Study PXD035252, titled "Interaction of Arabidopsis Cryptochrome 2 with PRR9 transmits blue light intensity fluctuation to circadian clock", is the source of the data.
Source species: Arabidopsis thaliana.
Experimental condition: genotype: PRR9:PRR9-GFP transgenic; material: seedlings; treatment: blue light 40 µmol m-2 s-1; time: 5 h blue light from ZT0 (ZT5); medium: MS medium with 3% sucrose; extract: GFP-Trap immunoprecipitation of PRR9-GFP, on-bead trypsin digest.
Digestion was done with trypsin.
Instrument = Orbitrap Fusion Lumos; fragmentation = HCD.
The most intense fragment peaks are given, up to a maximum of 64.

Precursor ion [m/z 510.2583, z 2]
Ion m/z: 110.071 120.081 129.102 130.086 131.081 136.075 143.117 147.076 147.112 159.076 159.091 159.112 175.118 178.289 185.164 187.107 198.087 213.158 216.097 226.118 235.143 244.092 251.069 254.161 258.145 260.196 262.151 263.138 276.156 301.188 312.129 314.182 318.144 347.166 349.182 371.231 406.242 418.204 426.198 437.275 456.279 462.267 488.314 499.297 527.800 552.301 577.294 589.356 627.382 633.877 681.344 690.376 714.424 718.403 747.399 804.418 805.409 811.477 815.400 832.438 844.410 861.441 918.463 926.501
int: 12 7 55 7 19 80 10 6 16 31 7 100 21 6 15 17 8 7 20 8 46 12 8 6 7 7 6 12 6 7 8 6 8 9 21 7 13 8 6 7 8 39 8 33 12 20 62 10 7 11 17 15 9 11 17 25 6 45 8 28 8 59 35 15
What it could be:
  TGGGGLDLSSR - 0.99
Formula: C40H70N14O17
Calculated monoisotopic mass: 1018.5043 Da
Error: -2.2 ppm
Neutral mass: 1018.502 Da
Order taken from the database: none
Labelled peaks:
m/z 577.294: y5
m/z 861.441: y9
m/z 462.267: y4
m/z 918.463: y10
m/z 159.076: b2
m/z 804.418: y8
m/z 175.118: y1
m/z 349.182: y3
m/z 216.097: b3
m/z 131.081: a2
m/z 747.399: y7
m/z 690.376: y6
m/z 198.087: b3-18
m/z 312.129: b5-18
m/z 844.410: y9-17
m/z 262.151: y2
Another precursor seems to contribute: YVLVKDPSKPQVR (3+, m/z 510.30): b2 263.138, y4 499.297, y6 714.424, y7 811.477, y8 926.501